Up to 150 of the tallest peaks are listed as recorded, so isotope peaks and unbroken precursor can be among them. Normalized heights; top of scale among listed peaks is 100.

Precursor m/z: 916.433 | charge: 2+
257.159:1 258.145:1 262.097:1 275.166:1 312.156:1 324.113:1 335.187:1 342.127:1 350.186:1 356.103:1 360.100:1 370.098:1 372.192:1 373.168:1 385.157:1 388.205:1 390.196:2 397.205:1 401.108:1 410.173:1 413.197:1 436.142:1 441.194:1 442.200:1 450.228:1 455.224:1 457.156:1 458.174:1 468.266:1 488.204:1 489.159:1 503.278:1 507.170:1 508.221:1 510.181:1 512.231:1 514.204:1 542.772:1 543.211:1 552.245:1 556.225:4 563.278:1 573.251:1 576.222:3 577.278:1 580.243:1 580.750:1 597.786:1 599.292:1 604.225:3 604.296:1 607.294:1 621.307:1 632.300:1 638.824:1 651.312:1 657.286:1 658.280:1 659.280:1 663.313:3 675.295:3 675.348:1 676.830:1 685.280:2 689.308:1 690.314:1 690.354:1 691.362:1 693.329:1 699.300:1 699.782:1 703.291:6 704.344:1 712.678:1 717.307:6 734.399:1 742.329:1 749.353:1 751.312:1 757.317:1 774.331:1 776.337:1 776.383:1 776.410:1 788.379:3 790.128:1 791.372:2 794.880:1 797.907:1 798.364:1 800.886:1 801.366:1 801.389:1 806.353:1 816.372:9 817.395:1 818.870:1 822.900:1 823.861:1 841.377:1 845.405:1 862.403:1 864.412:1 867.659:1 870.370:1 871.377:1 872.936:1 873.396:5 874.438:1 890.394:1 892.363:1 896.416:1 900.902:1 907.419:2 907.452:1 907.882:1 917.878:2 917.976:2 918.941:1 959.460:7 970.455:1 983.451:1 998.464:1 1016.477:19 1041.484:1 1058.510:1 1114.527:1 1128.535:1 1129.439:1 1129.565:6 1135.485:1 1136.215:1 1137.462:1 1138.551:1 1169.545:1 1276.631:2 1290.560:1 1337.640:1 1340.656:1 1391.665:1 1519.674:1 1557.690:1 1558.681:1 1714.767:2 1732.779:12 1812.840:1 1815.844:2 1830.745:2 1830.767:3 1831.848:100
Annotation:
y_2 +QK 275.166
y_3 +D 390.196
y_4 +L 503.278
y_5 +C(+57.02) 663.313
y_6 +Q 791.372
y_7 +A 862.403
y_8 +P 959.460
y_9 +G 1016.477
y_10 +L 1129.565
y_11 +F 1276.631
y_11++ 638.824
y_12 +D 1391.665
y_15 +PDE 1732.779
b_3 +VPD 312.156
b_4 +E 441.194
b_5 +D 556.225
b_6 +F 703.291
b_7 +L 816.372
b_8 +G 873.396
b_9 +P 970.455
b_10 +A 1041.484
b_11 +Q 1169.545
b_14 +C(+57.02)LD 1557.690
y_2-H2O 257.159
y_2-NH3 258.145
y_3-H2O 372.192
y_3-NH3 373.168
y_9-H2O 998.464
y_15-H2O 1714.767
b_6-H2O 685.280
b_7-H2O 798.364
a_6 675.295
a_7 788.379
a_8 845.405
precursor-H2O++ 907.419
precursor 1831.848
internal PDE 342.127
internal DED 360.100
internal PDED 457.156
internal DEDF 507.170
internal PDEDF 604.225
internal PDEDFL 717.307
b_14 iso1 1558.681
Assignment: VPDEDFLGPAQC(+57.02)LDQK
Posterior probability: 99%
Could also be: nothing close
Mods: carbamidomethylation on C12 | Chemical formula: C79H122N20O28S | Calculated mass: 1830.8458 Da | Order not shown by the fragments: P2-D3, Q15-K16

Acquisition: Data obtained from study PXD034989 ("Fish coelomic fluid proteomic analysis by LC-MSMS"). The peptides come from proteins digested with trypsin. MS used: timsTOF Pro.